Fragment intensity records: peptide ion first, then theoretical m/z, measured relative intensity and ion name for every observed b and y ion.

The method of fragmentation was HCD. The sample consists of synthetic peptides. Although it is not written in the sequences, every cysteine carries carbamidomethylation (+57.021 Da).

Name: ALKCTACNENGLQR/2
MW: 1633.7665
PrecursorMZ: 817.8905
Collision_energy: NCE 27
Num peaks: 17
175.1190 14 y1
303.1775 7 y2
313.2234 6 b3
473.2541 21 b4
574.3018 10 b5
587.3260 12 y5
645.3389 11 b6
716.3686 10 y6
725.8299 100 y12 2+
782.3719 12 y13 2+
830.4115 10 y7
990.4421 27 y8
1061.4792 35 y9
1162.5270 48 y10
1322.5576 72 y11
1332.6035 5 b12
1450.6526 5 y12

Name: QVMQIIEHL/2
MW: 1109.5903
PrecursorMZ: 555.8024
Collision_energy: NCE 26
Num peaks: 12
132.1019 51 y1
228.1343 27 b2
269.1608 37 y2
359.1747 18 b3
376.7187 43 y6 2+
398.2034 28 y3
442.2390 24 y7 2+
490.2551 22 b8 2+
511.2875 48 y4
624.3715 52 y5
752.4301 82 y6
883.4706 100 y7

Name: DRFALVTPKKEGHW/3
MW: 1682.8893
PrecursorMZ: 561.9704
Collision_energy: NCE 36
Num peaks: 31
205.0972 19 y1
245.6241 1 b4 2+
272.1353 6 b2
302.1661 1 b5 2+
342.1561 15 y2
351.7003 1 b6 2+
392.7086 3 y6 2+
399.1775 12 y3
402.2242 6 b7 2+
419.2037 3 b3
441.2350 34 y7 2+
490.2408 31 b4
491.7589 6 y8 2+
528.2201 13 y4
541.2931 3 y9 2+
578.8455 2 b10 2+
603.3250 100 b5
633.3537 2 y11 2+
643.3668 3 b11 2+
656.3151 33 y5
671.8775 4 b12 2+
702.3933 62 b6
740.4070 18 b13 2+
784.4100 15 y6
803.4410 28 b7
881.4628 36 y7
982.5105 5 y8
1028.5887 3 b9
1081.5789 1 y9
1156.6837 1 b10
1342.7478 1 b12

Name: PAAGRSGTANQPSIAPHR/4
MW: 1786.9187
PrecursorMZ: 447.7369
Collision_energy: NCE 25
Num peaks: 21
169.0972 10 b2
175.1190 7 y1
205.1190 19 y3 2+
240.1343 4 b3
240.6375 10 y4 2+
297.1795 3 y5 2+
312.1779 5 y2
349.6826 5 b8 2+
385.2012 12 b9 2+
389.2219 38 y7 2+
409.2306 95 y3
442.2227 61 b10 2+
480.2677 69 y4
506.2520 100 b11 2+
593.3518 55 y5
598.2944 23 b13 2+
680.3839 22 y6
769.3951 7 b9
777.4366 34 y7
883.4380 9 b10
1011.4966 5 b11

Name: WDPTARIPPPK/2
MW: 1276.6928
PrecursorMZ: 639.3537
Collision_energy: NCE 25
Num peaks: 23
147.1128 1 y1
244.1656 4 y2
302.1135 6 b2
341.2183 7 y3
420.7218 1 b7 2+
438.2711 15 y4
440.2742 1 y8 2+
469.2481 6 b8 2+
488.8005 100 y9 2+
517.7745 8 b9 2+
546.3140 4 y10 2+
551.3552 1 y5
566.3009 2 b10 2+
571.2511 1 b5
707.4563 1 y6
727.3522 2 b6
778.4934 1 y7
840.4363 12 b7
879.5411 1 y8
937.4890 4 b8
976.5938 13 y9
1034.5417 1 b9
1091.6207 2 y10

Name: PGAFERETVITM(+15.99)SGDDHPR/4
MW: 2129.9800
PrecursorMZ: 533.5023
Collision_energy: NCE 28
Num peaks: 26
155.0815 28 b2
175.1190 10 y1
205.1190 26 y3 2+
226.1186 19 b3
262.6324 40 y4 2+
272.1717 69 y2
348.6566 8 y6 2+
392.1726 38 y7 2+
409.2306 43 y3
444.7141 32 b8 2+
465.6903 30 y8 2+
494.2484 75 b9 2+
516.2142 57 y9 2+
524.2576 68 y4
550.7904 42 b10 2+
572.7562 22 y10 2+
601.3142 32 b11 2+
635.9635 14 y16 3+
639.2845 34 y5
659.6425 22 y17 3+
678.6497 100 y18 3+
696.3060 59 y6
783.3380 82 y7
930.3734 19 y8
987.4894 37 b9
1031.4211 9 y9

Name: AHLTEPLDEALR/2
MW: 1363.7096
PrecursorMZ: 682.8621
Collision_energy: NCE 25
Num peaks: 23
175.1190 3 y1
209.1033 100 b2
322.1874 63 b3
359.2401 3 y3
407.2269 1 y7 2+
423.2350 13 b4
488.2827 9 y4
503.7456 1 b9 2+
552.2776 30 b5
578.8140 1 y10 2+
603.3097 2 y5
647.3435 26 y11 2+
649.3304 1 b6
716.3937 1 y6
762.4145 1 b7
813.4465 70 y7
877.4414 3 b8
942.4891 21 y8
1006.4840 1 b9
1043.5367 77 y9
1077.5211 1 b10
1156.6208 85 y10
1190.6052 1 b11

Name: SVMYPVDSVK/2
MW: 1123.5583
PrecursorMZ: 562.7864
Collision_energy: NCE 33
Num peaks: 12
147.1128 10 y1
187.1077 50 b2
246.1812 1 y2
318.1482 15 b3
322.6843 16 y6 2+
333.2133 12 y3
404.2160 2 y7 2+
448.2402 16 y4
547.3086 7 y5
644.3614 100 y6
807.4247 33 y7
938.4652 40 y8

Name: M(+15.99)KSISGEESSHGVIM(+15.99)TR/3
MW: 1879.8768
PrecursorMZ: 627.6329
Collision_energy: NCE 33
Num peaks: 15
175.1190 22 y1
276.1376 27 b2
363.1697 12 b3
415.2211 20 y7 2+
423.2020 10 y3
502.2531 10 y9 2+
536.2861 9 y4
566.7744 9 y10 2+
659.8065 27 y12 2+
692.3760 44 y6
703.3224 58 y13 2+
759.8645 40 y14 2+
803.3660 100 b15 2+
803.3805 100 y15 2+
829.4349 13 y7

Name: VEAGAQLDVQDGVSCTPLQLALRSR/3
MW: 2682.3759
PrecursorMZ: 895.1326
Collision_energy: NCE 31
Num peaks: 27
175.1190 16 y1
229.1183 82 b2
262.1510 2 y2
300.1554 18 b3
301.6903 4 y5 2+
357.1768 14 b4
358.2323 2 y6 2+
428.2140 13 b5
527.3300 10 y9 2+
556.2725 15 b6
657.8692 5 y11 2+
669.3566 7 b7
701.3852 20 y12 2+
750.9194 8 y13 2+
779.4301 93 y14 2+
784.3835 7 b8
836.9436 41 y15 2+
883.4520 7 b9
900.9729 56 y16 2+
950.5071 58 y17 2+
1008.0206 100 y18 2+
1064.5626 75 y19 2+
1128.5919 36 y20 2+
1164.1105 17 y21 2+
1192.6212 37 y22 2+
1228.1398 43 y23 2+
1292.6610 6 y24 2+

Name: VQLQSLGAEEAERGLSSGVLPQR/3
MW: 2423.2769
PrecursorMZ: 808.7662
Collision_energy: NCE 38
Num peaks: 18
175.1190 56 y1
228.1343 62 b2
341.2183 23 b3
400.2303 29 y3
585.3411 19 y11 2+
685.3810 21 y13 2+
749.9023 42 y14 2+
756.4363 12 y7
814.4235 14 y15 2+
843.4683 15 y8
849.9421 16 y16 2+
878.4472 85 b17 2+
878.4528 85 y17 2+
934.9949 42 y18 2+
978.5109 100 y19 2+
1013.5738 20 y10
1042.5402 53 y20 2+
1099.0822 76 y21 2+

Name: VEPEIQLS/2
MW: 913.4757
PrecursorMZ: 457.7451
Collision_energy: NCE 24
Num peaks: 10
106.0499 32 y1
219.1339 44 y2
229.1183 54 b2
326.1711 7 b3
347.1925 3 y3
455.2137 19 b4
568.2977 33 b5
686.3719 29 y6
696.3563 100 b6
809.4404 11 b7